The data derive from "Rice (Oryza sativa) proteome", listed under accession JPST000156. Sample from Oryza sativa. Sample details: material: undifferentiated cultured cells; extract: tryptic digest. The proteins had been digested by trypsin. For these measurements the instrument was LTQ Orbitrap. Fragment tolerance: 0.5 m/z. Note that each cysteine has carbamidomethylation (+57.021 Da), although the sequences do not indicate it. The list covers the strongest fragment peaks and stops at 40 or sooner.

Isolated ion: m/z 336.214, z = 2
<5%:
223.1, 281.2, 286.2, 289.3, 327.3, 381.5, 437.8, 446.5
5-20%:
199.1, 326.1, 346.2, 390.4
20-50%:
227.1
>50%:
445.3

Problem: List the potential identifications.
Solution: LIVGGGR [0.95]

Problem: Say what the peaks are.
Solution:
mz,ion
199.1,a2
227.1,b2
326.1,b3
346.2,y4
445.3,y5
446.5,y5 isotope

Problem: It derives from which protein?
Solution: Stromal processing peptidase, chloroplastic (SPP, Q69TY5), residues 777 to 783 (shared; other genes: 1).

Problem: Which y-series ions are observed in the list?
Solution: y4 and y5.

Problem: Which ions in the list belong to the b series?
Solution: b2 and b3.

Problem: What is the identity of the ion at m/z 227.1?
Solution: Ion: b2. m/z: 227.1. Corresponds to the first 2 residues (LI), charge 1+.